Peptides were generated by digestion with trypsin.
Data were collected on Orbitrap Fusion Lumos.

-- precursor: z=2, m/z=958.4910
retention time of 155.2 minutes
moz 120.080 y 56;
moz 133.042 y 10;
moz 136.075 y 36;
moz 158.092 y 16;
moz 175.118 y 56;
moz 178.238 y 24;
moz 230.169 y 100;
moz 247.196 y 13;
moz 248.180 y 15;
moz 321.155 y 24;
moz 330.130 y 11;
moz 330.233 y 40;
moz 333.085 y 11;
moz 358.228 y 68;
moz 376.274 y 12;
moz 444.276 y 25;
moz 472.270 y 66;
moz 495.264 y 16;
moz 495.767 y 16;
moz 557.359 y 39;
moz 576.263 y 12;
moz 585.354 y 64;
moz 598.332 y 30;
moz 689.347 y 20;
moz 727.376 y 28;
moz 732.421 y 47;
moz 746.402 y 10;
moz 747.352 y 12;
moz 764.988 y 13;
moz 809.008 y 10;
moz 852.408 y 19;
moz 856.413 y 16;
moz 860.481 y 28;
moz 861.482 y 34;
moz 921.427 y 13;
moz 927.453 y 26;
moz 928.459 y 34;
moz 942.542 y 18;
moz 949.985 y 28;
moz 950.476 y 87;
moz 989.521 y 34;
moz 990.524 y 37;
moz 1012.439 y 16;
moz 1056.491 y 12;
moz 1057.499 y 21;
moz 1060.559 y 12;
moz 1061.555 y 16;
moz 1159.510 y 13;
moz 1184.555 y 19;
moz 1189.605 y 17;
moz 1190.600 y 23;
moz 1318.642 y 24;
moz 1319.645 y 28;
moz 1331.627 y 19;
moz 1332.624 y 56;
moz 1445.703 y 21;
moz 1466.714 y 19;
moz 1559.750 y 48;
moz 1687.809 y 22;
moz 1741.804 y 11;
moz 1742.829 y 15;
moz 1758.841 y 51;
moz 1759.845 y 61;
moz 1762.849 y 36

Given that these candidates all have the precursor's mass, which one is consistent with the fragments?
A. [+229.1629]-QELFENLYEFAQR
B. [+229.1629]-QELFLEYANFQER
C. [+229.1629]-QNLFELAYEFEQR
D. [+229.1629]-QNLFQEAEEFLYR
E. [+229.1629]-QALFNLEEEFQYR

Choice D, [+229.1629]-QNLFQEAEEFLYR. Count of matched b and y ions: 3 for A, 3 for B, 8 for C, 17 for D and 2 for E.

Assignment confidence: 0.99
What each peak is: 120.08 [imm F], 136.08 [imm Y], 158.09 [y1-NH3], 175.12 [y1], 230.17 [whole tag], 321.16 [y2-NH3], 330.13 [int(EAE)], 330.23 [a1], 358.23 [b1], 444.28 [a2], 472.27 [b2], 557.36 [a3], 585.35 [b3], 598.33 [y4], 727.38 [y5], 732.42 [b4], 856.41 [y6], 860.48 [b5], 927.45 [y7], 989.52 [b6], 990.52 [b6 M+1], 1056.49 [y8], 1060.56 [b7], 1061.56 [b7 M+1], 1184.56 [y9], 1189.61 [b8], 1190.60 [b8 M+1], 1318.64 [b9], 1319.65 [b9 M+1], 1331.63 [y10]